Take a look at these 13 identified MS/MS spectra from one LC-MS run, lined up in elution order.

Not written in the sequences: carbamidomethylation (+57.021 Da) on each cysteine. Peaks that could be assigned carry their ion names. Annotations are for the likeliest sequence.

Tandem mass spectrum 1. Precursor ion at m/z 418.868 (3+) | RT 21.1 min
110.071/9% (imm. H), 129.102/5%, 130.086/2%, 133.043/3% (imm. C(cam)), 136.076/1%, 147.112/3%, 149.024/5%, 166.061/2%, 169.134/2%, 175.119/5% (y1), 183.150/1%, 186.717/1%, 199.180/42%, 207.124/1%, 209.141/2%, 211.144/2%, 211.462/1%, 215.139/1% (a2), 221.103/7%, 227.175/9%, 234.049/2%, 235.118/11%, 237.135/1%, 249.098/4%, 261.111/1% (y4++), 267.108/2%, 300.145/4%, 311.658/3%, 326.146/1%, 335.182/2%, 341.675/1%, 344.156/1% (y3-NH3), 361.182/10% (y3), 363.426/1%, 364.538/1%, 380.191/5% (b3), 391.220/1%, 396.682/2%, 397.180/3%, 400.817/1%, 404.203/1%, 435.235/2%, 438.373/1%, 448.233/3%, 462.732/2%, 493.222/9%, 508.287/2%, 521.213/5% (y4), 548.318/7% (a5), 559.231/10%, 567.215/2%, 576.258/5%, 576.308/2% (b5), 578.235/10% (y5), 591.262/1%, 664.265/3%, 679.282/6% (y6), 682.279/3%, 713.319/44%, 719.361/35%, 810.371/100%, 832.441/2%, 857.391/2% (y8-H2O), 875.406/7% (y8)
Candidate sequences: {"LEHPVTGCGER": "90%"}
Stretches of unproven order: L1-H3, P4-V5, G9-E10

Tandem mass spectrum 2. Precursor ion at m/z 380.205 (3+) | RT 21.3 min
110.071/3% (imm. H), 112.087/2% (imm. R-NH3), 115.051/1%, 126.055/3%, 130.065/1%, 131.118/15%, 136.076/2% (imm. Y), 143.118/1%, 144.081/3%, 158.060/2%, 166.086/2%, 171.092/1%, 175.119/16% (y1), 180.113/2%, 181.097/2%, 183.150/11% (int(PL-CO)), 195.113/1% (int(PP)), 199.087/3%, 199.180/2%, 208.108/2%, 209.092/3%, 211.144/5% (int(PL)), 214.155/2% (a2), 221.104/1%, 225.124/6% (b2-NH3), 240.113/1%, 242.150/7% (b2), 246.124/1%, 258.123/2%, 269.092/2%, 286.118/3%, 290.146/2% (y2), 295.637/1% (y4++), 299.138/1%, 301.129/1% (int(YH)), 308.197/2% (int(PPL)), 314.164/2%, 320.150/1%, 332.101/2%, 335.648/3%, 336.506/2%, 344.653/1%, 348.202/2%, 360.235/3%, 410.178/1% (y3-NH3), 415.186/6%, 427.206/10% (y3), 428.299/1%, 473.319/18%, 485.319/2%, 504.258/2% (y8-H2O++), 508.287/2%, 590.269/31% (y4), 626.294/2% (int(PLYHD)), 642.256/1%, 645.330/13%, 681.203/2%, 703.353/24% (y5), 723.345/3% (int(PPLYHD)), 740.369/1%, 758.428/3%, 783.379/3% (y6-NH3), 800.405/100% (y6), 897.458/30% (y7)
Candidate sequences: {"IQPPLYHDR": "99%"}
Stretches of unproven order: I1-Q2

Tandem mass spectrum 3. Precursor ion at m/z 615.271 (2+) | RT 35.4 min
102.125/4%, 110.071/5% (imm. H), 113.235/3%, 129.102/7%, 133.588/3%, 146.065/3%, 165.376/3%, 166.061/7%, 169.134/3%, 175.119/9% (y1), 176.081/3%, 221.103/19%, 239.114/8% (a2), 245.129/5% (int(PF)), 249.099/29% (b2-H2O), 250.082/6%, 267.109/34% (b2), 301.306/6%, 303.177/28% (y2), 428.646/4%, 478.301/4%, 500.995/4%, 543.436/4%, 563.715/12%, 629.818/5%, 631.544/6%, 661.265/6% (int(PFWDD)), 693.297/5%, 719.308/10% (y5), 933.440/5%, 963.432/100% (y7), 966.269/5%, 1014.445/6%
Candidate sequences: {"EHPFWDDQR": "95%"}
Stretches of unproven order: E1-H2, P3-F4, W5-D7

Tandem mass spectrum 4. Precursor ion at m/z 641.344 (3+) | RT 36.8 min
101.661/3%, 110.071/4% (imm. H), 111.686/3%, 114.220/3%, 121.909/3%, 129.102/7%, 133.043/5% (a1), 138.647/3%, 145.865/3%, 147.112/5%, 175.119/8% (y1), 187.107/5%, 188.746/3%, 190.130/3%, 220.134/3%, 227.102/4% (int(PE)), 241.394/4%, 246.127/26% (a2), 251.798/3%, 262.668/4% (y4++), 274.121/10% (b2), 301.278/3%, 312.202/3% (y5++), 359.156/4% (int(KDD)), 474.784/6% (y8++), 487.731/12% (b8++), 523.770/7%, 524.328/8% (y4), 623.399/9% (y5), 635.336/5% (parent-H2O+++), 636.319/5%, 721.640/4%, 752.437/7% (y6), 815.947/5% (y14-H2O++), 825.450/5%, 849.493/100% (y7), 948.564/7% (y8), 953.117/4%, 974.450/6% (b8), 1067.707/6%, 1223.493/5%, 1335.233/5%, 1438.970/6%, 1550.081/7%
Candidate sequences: {"CIVKDDKDVPEVHVIR": "90%"}
Stretches of unproven order: C1-I2, V3-D8, H13-I15

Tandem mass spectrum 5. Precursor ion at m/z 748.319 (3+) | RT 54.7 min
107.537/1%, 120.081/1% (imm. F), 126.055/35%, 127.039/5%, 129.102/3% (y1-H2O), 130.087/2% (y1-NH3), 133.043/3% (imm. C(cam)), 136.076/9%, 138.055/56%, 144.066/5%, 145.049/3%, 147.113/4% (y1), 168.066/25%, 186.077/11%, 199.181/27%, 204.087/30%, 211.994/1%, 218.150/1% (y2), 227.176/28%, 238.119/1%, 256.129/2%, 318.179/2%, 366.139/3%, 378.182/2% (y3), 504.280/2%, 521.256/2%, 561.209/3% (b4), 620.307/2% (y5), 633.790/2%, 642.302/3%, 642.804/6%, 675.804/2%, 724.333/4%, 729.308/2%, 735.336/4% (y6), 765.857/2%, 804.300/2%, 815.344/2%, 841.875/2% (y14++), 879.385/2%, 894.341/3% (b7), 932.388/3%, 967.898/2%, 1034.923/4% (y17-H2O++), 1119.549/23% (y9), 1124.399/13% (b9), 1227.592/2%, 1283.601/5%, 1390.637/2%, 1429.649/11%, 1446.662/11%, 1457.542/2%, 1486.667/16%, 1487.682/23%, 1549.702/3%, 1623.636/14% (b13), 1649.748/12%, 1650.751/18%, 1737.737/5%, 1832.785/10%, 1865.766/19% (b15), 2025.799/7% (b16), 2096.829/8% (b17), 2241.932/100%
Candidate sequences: {"RCEDFADDDIRDDIECAK": "90%"}
Stretches of unproven order: R1-D4, F5-D7, I10-D12, I14-E15

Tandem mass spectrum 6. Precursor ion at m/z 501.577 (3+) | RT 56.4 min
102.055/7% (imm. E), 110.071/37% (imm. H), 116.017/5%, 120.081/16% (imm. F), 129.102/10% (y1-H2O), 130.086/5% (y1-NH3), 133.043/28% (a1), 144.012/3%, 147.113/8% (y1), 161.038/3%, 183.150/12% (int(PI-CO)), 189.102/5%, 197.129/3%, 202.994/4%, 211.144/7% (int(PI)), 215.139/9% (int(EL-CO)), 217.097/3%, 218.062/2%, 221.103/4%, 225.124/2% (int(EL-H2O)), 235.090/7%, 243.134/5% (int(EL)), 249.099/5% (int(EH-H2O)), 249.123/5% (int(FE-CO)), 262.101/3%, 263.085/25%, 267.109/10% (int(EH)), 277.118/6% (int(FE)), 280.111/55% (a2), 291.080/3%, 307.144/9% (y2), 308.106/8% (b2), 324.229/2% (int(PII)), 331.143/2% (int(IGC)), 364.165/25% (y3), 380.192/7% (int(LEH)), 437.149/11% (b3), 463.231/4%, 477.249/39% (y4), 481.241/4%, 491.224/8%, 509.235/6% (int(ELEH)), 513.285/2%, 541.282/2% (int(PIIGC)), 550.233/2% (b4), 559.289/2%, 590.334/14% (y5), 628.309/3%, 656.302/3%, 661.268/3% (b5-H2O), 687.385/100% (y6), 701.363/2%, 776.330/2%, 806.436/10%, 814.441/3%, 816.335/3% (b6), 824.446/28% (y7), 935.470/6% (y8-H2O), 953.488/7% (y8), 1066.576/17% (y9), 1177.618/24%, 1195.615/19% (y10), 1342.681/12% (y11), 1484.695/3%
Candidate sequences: {"CFELEHPIIGCK": "99%"}
Stretches of unproven order: none

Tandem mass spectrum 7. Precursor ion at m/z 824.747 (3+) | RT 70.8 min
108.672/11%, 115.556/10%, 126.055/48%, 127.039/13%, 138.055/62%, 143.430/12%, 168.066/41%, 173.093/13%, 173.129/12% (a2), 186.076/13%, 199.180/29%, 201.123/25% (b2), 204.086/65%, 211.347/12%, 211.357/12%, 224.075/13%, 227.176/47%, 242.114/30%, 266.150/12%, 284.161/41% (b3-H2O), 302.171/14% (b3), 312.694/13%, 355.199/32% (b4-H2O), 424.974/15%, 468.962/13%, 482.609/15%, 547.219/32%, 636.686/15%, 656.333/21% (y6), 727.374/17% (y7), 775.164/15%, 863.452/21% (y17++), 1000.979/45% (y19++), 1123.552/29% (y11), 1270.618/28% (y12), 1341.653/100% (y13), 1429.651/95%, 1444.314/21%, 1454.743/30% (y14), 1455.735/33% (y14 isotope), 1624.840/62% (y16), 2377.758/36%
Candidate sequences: {"LSTAVDCTGIIAFSATHASVDHAK": "90%"}
Stretches of unproven order: L1-S2, A4-V5, D6-C7, G9-I10, S14-H17, S19-K24

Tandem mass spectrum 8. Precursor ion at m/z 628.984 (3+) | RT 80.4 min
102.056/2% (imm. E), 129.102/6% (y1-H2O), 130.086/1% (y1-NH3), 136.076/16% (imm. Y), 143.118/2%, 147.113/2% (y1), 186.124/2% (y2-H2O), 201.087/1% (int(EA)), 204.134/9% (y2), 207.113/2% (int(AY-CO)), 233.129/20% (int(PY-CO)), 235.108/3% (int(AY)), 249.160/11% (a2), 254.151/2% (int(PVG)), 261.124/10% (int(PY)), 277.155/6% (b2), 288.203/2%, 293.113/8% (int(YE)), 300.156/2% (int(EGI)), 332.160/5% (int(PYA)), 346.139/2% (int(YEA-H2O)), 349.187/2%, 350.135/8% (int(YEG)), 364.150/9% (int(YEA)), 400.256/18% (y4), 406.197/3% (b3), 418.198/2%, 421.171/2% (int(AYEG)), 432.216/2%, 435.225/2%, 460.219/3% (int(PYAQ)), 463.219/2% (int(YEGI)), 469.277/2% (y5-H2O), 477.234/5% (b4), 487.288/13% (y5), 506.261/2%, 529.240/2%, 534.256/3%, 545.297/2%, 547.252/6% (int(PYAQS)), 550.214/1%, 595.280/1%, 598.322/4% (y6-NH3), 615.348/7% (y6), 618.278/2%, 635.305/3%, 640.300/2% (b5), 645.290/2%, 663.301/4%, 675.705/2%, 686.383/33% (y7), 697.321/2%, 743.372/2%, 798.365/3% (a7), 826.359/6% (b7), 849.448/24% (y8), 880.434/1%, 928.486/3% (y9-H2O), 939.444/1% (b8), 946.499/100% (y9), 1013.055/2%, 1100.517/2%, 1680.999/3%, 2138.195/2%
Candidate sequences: {"LYEAYEGIPYAQSPVGK": "99%"}
Stretches of unproven order: L1-Y2, E6-G7, P14-V15

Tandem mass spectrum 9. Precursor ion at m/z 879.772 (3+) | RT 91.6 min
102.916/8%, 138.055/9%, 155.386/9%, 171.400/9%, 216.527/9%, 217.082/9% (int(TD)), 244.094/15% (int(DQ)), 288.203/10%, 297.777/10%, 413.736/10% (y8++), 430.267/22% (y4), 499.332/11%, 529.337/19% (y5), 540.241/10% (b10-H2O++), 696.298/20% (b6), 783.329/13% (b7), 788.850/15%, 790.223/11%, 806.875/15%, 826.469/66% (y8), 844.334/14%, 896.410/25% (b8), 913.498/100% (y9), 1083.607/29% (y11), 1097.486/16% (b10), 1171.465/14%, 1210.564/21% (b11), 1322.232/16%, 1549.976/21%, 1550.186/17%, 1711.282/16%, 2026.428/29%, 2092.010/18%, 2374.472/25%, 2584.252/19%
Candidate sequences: {"HSNIEDSINSLTDQGISPAEVSPVK": "90%"}
Stretches of unproven order: H1-D6, N9-S10, T12-Q14, G15-I16, P18-E20, S22-K25

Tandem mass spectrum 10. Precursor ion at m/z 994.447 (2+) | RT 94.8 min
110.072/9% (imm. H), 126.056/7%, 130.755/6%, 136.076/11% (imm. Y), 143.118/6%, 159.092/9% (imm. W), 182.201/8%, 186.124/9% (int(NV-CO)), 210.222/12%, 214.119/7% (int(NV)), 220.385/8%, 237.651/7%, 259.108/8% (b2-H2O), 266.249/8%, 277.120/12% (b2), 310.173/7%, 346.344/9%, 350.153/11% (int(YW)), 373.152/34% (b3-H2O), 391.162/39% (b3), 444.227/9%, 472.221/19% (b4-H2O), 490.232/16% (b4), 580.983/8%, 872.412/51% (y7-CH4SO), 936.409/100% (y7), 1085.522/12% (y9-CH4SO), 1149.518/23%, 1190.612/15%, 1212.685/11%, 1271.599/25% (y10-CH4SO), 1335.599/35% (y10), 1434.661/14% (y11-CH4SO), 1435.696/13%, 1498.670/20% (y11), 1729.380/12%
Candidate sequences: {"EFNVYWNVPTFM(+15.99)CHK": "90%"}
Stretches of unproven order: E1-F2, W6-V8, P9-K15

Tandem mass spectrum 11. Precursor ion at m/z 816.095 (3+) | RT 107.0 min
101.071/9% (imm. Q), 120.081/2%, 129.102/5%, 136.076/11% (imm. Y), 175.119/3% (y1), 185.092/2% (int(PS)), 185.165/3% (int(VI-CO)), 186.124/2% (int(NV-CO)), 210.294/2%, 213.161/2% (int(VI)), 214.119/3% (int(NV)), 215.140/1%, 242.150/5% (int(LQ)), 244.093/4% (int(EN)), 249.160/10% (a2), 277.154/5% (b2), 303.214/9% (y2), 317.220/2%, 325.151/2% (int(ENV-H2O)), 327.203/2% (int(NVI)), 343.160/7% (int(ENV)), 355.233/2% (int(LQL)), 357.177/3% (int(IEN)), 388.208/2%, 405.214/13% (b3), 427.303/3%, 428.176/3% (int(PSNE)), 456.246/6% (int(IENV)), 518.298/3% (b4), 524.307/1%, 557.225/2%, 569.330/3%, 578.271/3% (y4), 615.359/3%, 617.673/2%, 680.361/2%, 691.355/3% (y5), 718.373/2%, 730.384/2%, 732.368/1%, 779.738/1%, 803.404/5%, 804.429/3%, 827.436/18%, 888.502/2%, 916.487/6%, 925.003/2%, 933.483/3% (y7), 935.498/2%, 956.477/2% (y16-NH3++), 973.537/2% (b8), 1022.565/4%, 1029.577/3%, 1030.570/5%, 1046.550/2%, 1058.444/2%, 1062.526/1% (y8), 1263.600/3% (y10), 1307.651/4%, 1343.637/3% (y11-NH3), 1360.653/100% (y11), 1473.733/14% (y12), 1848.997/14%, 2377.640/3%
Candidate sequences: {"YLQLIENVIPSNEELICDKR": "99%"}
Stretches of unproven order: Y1-L2, I5-V8, S11-N12, E14-L15, C17-D18

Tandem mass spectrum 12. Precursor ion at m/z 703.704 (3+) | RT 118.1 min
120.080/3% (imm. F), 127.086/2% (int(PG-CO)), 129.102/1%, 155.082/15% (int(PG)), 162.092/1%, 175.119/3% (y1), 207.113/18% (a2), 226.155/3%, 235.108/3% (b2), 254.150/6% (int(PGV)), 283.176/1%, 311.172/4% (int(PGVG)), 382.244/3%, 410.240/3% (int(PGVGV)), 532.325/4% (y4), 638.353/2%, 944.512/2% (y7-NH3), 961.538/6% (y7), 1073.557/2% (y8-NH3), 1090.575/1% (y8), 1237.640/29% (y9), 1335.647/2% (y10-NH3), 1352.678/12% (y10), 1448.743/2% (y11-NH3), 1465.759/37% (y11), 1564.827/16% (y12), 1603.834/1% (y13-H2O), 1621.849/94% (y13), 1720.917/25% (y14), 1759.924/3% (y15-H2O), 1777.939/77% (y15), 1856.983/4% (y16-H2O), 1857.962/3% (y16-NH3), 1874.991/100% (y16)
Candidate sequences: {"SFPGVGVIDFESWRPIFR": "99%"}
Stretches of unproven order: S1-F2, S12-R14, P15-F17

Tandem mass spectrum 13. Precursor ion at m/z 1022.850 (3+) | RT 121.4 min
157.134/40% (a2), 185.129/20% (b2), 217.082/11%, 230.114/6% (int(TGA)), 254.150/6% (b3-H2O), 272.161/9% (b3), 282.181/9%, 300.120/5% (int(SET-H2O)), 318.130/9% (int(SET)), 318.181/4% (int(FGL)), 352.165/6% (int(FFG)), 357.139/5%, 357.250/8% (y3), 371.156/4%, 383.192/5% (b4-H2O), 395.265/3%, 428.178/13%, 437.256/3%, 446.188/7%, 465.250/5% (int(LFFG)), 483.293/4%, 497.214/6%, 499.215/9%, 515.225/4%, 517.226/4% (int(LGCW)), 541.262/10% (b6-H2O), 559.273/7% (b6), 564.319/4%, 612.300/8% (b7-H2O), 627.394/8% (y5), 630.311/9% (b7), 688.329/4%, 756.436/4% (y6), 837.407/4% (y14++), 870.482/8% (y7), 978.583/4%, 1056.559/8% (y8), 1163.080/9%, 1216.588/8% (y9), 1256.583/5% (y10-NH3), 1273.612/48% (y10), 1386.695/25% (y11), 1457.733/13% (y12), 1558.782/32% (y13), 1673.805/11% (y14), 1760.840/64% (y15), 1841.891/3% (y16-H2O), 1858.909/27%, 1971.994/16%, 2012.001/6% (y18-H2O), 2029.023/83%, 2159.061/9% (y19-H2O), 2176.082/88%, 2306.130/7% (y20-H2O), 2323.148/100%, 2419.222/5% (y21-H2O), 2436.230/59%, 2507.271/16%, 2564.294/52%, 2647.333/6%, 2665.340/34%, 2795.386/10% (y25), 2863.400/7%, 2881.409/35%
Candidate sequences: {"AISETGALFFGLVSDTALGCWNENRPLK": "99%"}
Stretches of unproven order: A1-I2, E4-G6, L8-V13, N24-R25, P26-K28

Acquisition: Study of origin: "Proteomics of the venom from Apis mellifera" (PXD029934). organism=Apis mellifera. Proteo-transcriptomic and comparative genomic study of the origin of bee venom genes across hymenopteran genomes. This dataset holds a single shotgun proteomics run of crude honeybee venom used to validate transcriptome-predicted venom proteins. Experimental condition: material: crude venom. Digestion of the proteins employed trypsin. Tandem mass spectra were obtained on Q Exactive HF-X.